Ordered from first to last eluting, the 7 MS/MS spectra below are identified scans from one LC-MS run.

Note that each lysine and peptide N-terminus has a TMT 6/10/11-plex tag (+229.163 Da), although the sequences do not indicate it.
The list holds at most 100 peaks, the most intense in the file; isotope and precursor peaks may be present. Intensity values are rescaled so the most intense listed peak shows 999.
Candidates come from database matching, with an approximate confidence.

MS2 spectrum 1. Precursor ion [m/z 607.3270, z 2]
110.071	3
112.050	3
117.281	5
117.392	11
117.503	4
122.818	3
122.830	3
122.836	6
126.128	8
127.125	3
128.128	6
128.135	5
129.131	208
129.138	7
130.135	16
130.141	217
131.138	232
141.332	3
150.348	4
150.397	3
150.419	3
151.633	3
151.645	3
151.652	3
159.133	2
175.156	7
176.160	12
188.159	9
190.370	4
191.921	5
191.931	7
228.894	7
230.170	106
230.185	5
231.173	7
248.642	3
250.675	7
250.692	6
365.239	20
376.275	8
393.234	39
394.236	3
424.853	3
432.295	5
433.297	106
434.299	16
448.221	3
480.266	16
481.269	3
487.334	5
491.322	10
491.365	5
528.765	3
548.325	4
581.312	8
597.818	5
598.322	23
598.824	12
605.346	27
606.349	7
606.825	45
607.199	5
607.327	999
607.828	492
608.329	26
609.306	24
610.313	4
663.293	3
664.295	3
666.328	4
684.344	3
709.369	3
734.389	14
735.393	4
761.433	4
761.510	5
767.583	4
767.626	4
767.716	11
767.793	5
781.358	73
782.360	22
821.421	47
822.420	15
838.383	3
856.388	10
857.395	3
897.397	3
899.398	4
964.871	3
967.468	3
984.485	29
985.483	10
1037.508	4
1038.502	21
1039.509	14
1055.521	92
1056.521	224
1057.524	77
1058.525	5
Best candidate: YSEGDGK
Confidence in the match: 0.99
Calculated mass: 1212.6392 Da
Fragment ions:
126.128: reporter ion
127.125: reporter ion
128.128: reporter ion
128.135: reporter ion
129.131: reporter ion
129.138: reporter ion
130.135: reporter ion
130.141: reporter ion
131.138: reporter ion
230.170: tag ion
231.173: tag ion isotope
365.239: a1
376.275: y1
393.234: b1
394.236: b1 isotope
433.297: y2
434.299: y2 isotope
480.266: b2
481.269: b2 isotope
548.325: y3
581.312: a3
598.322: p-H2O++
598.824: p-H2O++ isotope
605.346: y4
606.349: y4 isotope
607.327: p++
607.828: p++ isotope
608.329: p++ 2nd isotope
609.306: b3
610.313: b3 isotope
666.328: b4
734.389: y5
735.393: y5 isotope
781.358: b5
782.360: b5 isotope
821.421: y6
822.420: y6 isotope
838.383: b6

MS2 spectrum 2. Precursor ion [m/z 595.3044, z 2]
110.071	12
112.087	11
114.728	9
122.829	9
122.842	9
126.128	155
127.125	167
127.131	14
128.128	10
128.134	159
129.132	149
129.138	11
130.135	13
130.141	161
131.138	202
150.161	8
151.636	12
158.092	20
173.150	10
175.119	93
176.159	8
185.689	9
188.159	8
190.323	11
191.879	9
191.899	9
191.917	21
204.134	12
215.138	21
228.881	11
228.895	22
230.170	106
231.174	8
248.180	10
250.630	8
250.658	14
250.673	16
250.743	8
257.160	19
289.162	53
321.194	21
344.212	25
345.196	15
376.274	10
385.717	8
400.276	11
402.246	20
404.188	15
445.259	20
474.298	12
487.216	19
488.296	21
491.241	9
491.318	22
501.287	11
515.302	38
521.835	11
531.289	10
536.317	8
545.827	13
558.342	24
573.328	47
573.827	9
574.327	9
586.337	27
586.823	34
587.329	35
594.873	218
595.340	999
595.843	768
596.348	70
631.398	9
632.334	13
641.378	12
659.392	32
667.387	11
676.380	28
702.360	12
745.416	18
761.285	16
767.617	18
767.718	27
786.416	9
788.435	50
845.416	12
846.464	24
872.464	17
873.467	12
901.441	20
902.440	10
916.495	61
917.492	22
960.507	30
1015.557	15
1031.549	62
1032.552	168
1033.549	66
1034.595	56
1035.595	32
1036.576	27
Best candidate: DGVIGDDNR
Confidence in the match: 0.90
Calculated mass: 1188.5938 Da
Organism: Lacticaseibacillus rhamnosus
Fragment ions:
112.087: imm. R-NH3
126.128: reporter ion
127.125: reporter ion
127.131: reporter ion
128.128: reporter ion
128.134: reporter ion
129.132: reporter ion
129.138: reporter ion
130.135: reporter ion
130.141: reporter ion
131.138: reporter ion
158.092: y1-NH3
175.119: y1
230.170: tag ion
231.174: tag ion isotope
289.162: y2
345.196: b1
404.188: y3
501.287: b3
786.416: b6
845.416: y8
901.441: b7
902.440: b7 isotope

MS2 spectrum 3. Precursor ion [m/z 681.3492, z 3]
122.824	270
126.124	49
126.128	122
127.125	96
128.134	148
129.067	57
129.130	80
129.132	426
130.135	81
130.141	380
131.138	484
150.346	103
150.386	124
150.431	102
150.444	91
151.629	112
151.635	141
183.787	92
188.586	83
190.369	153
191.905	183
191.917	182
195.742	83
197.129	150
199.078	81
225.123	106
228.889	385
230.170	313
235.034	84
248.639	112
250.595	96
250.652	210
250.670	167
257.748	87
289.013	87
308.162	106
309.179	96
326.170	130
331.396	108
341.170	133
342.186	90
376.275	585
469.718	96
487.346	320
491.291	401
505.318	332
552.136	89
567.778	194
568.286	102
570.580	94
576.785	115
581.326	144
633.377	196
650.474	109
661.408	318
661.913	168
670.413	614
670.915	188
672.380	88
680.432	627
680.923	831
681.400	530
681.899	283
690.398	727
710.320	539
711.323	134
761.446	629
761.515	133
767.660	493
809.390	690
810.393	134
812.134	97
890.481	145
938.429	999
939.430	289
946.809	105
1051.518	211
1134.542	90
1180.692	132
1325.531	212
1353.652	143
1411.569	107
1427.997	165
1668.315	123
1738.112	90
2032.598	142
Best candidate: DSYDVELTEAGQEK
Confidence in the match: 0.99
Calculated mass: 2041.0257 Da
Organism: Lacticaseibacillus rhamnosus
Fragment ions:
126.124: reporter ion
126.128: reporter ion
127.125: reporter ion
128.134: reporter ion
129.130: reporter ion
129.132: reporter ion
130.135: reporter ion
130.141: reporter ion
131.138: reporter ion
230.170: tag ion
376.275: y1
505.318: y2
633.377: y3
690.398: y4
710.320: b4
711.323: b4 isotope
809.390: b5
810.393: b5 isotope
890.481: y6
938.429: b6
939.430: b6 isotope
1051.518: b7
1134.542: b8-H2O

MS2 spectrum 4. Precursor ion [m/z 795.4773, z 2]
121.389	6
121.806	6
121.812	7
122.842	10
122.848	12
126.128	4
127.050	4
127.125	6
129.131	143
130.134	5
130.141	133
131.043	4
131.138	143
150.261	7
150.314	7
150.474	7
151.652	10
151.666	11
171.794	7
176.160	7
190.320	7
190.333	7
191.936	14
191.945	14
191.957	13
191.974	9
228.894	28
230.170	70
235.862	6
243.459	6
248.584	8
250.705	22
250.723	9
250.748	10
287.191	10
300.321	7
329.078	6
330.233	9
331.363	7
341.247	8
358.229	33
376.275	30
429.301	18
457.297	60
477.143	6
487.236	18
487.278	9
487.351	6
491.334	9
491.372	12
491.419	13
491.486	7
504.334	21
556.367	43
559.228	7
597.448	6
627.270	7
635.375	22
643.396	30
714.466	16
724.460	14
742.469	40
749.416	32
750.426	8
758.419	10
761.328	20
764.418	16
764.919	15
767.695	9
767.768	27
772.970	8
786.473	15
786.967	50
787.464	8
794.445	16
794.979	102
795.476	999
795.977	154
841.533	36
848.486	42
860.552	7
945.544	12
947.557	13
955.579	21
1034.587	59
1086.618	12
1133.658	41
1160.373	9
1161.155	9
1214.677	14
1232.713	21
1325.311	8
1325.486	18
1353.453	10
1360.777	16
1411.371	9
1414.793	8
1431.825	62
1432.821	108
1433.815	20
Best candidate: GAVVSVVNMQK
Confidence in the match: 0.99
Calculated mass: 1588.9376 Da
Fragment ions:
126.128: reporter ion
127.125: reporter ion
129.131: reporter ion
130.134: reporter ion
130.141: reporter ion
131.138: reporter ion
230.170: tag ion
287.191: b1
330.233: a2
358.229: b2
376.275: y1
429.301: a3
457.297: b3
504.334: y2
556.367: b4
635.375: y3
643.396: b5
714.466: a6
724.460: b6-H2O
742.469: b6
749.416: y4
750.426: y4 isotope
786.473: p-H2O++
786.967: p-NH3++
787.464: p-NH3++ isotope
795.476: p++
795.977: p++ isotope
841.533: b7
848.486: y5
947.557: y6
955.579: b8
1034.587: y7
1086.618: b9
1133.658: y8
1214.677: b10
1232.713: y9

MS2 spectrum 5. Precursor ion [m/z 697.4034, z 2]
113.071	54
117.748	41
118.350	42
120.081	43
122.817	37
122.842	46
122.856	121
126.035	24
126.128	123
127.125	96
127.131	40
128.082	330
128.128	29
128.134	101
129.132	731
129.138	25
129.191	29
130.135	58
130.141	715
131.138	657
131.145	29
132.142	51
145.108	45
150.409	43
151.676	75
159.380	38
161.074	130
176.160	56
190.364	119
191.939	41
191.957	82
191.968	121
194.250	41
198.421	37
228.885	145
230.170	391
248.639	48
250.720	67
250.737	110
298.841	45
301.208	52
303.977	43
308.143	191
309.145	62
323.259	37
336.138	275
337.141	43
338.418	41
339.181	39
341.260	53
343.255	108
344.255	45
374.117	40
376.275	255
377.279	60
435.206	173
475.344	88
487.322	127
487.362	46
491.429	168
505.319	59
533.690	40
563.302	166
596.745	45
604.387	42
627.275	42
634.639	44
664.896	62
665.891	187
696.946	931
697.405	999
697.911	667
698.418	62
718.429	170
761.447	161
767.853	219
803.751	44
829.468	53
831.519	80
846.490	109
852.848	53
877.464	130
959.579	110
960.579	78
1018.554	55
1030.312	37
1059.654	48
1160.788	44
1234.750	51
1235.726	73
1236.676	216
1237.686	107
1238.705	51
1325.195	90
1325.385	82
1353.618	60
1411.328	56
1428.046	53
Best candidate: AFDLNVEK
Confidence in the match: 0.90
Calculated mass: 1392.8019 Da
Organism: Lacticaseibacillus rhamnosus
Fragment ions:
120.081: imm. F
126.128: reporter ion
127.125: reporter ion
127.131: reporter ion
128.128: reporter ion
128.134: reporter ion
129.132: reporter ion
129.138: reporter ion
130.135: reporter ion
130.141: reporter ion
131.138: reporter ion
131.145: reporter ion
132.142: reporter ion isotope
230.170: tag ion
301.208: b1
376.275: y1
377.279: y1 isotope
505.319: y2
563.302: b3
604.387: y3
697.405: p++
697.911: p++ isotope
698.418: p++ 2nd isotope
718.429: y4
831.519: y5
1018.554: b7

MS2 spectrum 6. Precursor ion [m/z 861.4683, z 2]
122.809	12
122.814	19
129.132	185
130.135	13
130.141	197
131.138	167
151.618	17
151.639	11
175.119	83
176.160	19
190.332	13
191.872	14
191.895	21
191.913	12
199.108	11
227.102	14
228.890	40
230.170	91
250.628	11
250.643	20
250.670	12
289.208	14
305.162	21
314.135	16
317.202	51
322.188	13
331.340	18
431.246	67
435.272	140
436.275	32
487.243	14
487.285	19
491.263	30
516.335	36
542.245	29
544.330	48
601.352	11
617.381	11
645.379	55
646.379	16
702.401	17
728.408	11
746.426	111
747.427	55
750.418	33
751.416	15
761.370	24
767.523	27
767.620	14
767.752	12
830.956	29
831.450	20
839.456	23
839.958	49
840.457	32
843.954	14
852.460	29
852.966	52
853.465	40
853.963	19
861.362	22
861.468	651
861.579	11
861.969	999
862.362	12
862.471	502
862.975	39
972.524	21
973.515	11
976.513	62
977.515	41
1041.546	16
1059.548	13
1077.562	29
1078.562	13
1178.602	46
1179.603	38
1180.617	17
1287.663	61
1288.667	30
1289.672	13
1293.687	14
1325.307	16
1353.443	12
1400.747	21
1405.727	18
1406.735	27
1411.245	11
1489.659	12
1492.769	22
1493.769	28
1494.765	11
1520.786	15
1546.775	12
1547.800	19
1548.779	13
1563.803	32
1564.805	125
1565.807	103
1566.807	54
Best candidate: SNLTTPESLDLFR
Confidence in the match: 0.99
Calculated mass: 1720.9199 Da
Organism: Lacticaseibacillus rhamnosus
Fragment ions:
129.132: reporter ion
130.135: reporter ion
130.141: reporter ion
131.138: reporter ion
175.119: y1
199.108: internal TP
227.102: internal PE
230.170: tag ion
289.208: a1
305.162: y2-NH3
314.135: internal PES
317.202: b1
322.188: y2
431.246: b2
435.272: y3
436.275: y3 isotope
516.335: a3
542.245: internal PESLD
544.330: b3
617.381: a4
645.379: b4
646.379: b4 isotope
728.408: b5-H2O
746.426: b5
747.427: b5 isotope
750.418: y6
751.416: y6 isotope
852.460: p-H2O++
852.966: p-H2O++ isotope
853.465: p-H2O++ 2nd isotope
853.963: p-H2O++ 3rd isotope
861.468: p++
861.969: p++ isotope
862.471: p++ 2nd isotope
862.975: p++ 3rd isotope
972.524: b7
976.513: y8
977.515: y8 isotope
1041.546: b8-H2O
1059.548: b8
1077.562: y9
1078.562: y9 isotope
1178.602: y10
1179.603: y10 isotope
1180.617: y10 2nd isotope
1287.663: b10
1288.667: b10 isotope
1289.672: b10 2nd isotope
1400.747: b11
1405.727: y12
1406.735: y12 isotope
1547.800: b12

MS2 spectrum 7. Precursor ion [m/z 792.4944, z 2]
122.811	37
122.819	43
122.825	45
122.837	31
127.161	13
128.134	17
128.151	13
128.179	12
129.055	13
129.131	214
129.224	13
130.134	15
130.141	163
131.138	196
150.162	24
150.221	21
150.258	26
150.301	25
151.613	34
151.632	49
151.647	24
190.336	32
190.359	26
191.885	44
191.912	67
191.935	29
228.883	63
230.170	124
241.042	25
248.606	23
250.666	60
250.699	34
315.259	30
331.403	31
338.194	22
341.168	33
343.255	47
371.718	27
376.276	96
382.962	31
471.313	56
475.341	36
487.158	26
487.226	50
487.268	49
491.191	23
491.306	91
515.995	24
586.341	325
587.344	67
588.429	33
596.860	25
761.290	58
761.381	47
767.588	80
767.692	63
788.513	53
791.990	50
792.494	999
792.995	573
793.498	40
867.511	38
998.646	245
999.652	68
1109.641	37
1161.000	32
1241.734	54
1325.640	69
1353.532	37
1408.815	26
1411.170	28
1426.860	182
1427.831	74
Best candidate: LQDPLAELVK
Confidence in the match: 0.99
Calculated mass: 1582.9700 Da
Fragment ions:
128.134: reporter ion
129.131: reporter ion
130.134: reporter ion
130.141: reporter ion
131.138: reporter ion
230.170: tag ion
315.259: a1
343.255: b1
376.276: y1
471.313: b2
475.341: y2
586.341: b3
587.344: b3 isotope
588.429: y3
788.513: y5
792.494: p++
792.995: p++ isotope
793.498: p++ 2nd isotope
867.511: b6
998.646: y7
999.652: y7 isotope
1109.641: b8
1241.734: y9

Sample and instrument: This one is from Lacticaseibacillus rhamnosus. The study compares the proteomes of naturally secreted extracellular vesicles (EVs) and artificially generated cell-derived vesicles (CDVs) from a water kefir isolate of Lactobacillus rhamnosus. The vesicle types were also compared in antioxidant and anti-inflammatory cell assays. Six samples were TMT 6-plex labelled and pooled into one LC-MS/MS run. Vesicles lysed in 8 M urea, reduced with DTT, alkylated with iodoacetamide, trypsin digested, C18 desalted, TMT 6-plex labelled and pooled; nano-LC on PepMap C18 50 cm, 180 min gradient, Orbitrap Exploris 480. Recorded for this sample: strain: BS-Pro-8 (KCTC 15876BP); material: bacterial vesicles (extracellular vesicles and cell-derived vesicles, pooled); method: TMT 6-plex, nano-LC C18, Orbitrap Exploris 480; tmt channels: extracellular vesicles and cell-derived vesicles. Proteins were cut into peptides with trypsin. Acquired with HCD fragmentation.